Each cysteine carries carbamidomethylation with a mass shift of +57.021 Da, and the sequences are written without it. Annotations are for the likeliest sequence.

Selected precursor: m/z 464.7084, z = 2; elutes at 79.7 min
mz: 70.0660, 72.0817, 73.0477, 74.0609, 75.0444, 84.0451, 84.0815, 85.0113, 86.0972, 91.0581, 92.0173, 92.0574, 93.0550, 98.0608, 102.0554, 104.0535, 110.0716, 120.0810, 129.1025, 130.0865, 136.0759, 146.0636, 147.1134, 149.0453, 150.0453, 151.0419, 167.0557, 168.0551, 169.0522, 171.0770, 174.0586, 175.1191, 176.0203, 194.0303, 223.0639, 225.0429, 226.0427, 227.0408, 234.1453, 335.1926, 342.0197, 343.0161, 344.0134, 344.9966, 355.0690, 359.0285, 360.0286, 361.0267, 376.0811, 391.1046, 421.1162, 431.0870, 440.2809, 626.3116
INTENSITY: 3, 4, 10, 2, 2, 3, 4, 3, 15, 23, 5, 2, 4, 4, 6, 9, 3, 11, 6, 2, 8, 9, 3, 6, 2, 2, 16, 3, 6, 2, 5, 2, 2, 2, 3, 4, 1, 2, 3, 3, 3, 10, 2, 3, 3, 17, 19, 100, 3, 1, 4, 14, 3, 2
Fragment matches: {"74.0609": "T immonium", "84.0451": "E-H2O immonium", "84.0815": "K-NH3 immonium", "102.0554": "E immonium", "104.0535": "M immonium", "120.0810": "F immonium", "129.1025": "y1-H2O", "130.0865": "y1-NH3", "146.0636": "a1", "147.1134": "y1", "174.0586": "b1", "234.1453": "y2", "335.1926": "y3", "626.3116": "y6"}
Assignment: [+42.0106]-MESGFTSK [0.90]
Modified residues: acetylation on the N-terminus
Molecular formula: C39H61N9O15S
Theoretical neutral mass: 927.4008 Da
Precursor error: +1.6 ppm
Explained intensity: 17%
Backbone bonds with an ion: 5 of 7
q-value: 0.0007
Protein match: Nicotinamide N-methyltransferase (NNMT, P40261)
Protein's organism: Homo sapiens
Observed mass: 927.402 Da

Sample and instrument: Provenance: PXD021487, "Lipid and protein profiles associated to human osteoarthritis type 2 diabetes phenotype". Source species: Homo sapiens. Cartilage proteins digested with trypsin; peptides trapped and separated on a PepMap C18 nano column (180 min acetonitrile gradient), Q Exactive positive mode DDA top-10; label-free quantification in Proteome Discoverer 2.2. Sample details: material: cartilage; clinical group: osteoarthritis. Enzymatic digestion was performed using trypsin. Setup: Q Exactive, HCD.